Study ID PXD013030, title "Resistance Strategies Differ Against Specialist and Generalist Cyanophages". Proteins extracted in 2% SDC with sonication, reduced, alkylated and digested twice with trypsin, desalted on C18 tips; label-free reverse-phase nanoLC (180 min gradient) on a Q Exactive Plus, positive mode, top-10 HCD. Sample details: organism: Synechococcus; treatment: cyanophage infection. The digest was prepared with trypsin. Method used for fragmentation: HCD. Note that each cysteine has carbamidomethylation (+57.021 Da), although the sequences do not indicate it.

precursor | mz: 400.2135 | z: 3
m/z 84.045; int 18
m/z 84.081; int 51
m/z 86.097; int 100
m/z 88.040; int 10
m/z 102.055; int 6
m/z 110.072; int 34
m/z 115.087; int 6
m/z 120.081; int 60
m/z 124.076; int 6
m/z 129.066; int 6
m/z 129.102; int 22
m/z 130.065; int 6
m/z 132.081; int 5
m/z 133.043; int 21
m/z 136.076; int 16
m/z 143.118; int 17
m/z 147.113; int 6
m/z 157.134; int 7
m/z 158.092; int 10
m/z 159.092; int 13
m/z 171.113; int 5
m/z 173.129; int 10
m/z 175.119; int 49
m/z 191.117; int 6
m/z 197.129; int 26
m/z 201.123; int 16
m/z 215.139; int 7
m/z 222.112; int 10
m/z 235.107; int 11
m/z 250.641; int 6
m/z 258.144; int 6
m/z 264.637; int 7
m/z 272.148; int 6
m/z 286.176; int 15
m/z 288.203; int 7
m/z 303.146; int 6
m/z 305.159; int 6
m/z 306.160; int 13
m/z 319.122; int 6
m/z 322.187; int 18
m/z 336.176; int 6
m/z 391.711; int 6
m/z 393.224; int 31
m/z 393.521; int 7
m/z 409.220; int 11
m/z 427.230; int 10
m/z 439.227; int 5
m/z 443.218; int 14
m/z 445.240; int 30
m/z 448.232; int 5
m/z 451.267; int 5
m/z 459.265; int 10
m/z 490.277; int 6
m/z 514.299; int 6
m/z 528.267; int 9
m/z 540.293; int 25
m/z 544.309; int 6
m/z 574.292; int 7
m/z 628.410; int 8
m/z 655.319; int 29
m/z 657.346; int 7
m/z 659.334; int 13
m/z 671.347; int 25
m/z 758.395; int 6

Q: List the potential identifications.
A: KGSTAVDFAFR
Confidence in the match: 99%

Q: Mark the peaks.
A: {"84.08": "imm(K-NH3)", "88.04": "imm(D)", "120.08": "imm(F)", "158.09": "y1-NH3", "175.12": "y1", "305.16": "y2-NH3", "322.19": "y2", "393.22": "y3", "427.23": "b5-H2O", "439.23": "b9 2+", "445.24": "b5", "540.29": "y4", "544.31": "b6", "655.32": "y5", "659.33": "b7"}

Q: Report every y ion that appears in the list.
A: y1, y2, y3, y4 and y5.

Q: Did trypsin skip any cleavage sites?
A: Cleavage was missed after K1, for a total of 1.